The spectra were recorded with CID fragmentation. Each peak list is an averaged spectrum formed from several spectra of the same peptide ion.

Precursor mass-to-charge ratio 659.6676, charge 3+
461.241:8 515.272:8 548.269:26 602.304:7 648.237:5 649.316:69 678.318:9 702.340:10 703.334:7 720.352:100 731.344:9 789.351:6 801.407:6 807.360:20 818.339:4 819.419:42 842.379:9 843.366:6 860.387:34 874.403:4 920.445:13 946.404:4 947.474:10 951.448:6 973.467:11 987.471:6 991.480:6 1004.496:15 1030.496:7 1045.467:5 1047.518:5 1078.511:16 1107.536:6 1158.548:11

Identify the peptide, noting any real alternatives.
VLSSQSEELGQVATSNATR 99%

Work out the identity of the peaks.
461.241: y4
515.272: b5
548.269: y5
602.304: b6
649.316: y6
702.340: y7-H2O
703.334: y7-H2O+i
720.352: y7
731.344: b7
801.407: y8-H2O
819.419: y8
842.379: b8-H2O
843.366: b8-NH3
860.387: b8
874.403: y17-NH3^2
947.474: y9
973.467: b9
987.471: y10-NH3
1004.496: y10
1030.496: b10
1158.548: b11

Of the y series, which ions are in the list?
y4, y5, y6, y7, y8, y9 and y10.

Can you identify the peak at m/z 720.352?
Ion y7 is the peak at m/z 720.352: the last 7 residues (ATSNATR), charge 1+.

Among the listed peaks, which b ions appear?
b5, b6, b7, b8, b9, b10 and b11.

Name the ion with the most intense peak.
The signal at m/z 720.352 corresponds to y7, namely the last 7 residues (ATSNATR), charge 1+.